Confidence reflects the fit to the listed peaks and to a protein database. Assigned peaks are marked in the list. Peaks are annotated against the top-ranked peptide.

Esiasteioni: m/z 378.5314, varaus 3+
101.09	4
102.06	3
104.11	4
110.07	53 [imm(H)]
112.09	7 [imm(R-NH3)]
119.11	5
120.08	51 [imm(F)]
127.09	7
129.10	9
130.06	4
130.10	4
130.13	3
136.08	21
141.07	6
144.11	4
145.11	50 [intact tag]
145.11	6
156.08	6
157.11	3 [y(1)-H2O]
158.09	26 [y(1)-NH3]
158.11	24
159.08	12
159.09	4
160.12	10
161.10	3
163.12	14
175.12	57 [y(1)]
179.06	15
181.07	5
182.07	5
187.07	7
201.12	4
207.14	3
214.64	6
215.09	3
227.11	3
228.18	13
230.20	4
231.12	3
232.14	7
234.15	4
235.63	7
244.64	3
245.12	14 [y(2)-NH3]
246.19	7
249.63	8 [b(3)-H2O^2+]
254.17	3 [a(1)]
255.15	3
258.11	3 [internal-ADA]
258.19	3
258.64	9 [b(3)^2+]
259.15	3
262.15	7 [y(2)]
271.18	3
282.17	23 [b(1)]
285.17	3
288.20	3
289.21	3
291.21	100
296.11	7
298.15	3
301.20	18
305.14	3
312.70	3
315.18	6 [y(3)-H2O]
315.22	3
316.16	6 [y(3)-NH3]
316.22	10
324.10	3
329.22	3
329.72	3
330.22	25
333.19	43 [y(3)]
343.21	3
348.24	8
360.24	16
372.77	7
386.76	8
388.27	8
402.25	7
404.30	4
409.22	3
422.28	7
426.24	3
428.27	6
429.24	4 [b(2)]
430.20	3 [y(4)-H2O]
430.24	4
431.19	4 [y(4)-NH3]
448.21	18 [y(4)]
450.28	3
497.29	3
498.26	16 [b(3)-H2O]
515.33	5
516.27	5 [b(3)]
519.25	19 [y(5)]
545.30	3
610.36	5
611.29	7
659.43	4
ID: [iTRAQ4plex]-HFSVADASR
Confidence in the match: 99%
Molecular formula: C46[13C]3H76N15[15N]O15 | Cleavages seen: 8 of 8 | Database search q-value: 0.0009 | Residues whose order the peaks leave open: none

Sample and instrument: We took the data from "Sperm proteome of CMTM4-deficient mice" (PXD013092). Organism of origin: Mus musculus. Recorded for this sample: material: sperm; itraq mix: Cmtm4 knockout and wild type. Proteins were digested with trypsin. These spectra were measured on Q Exactive.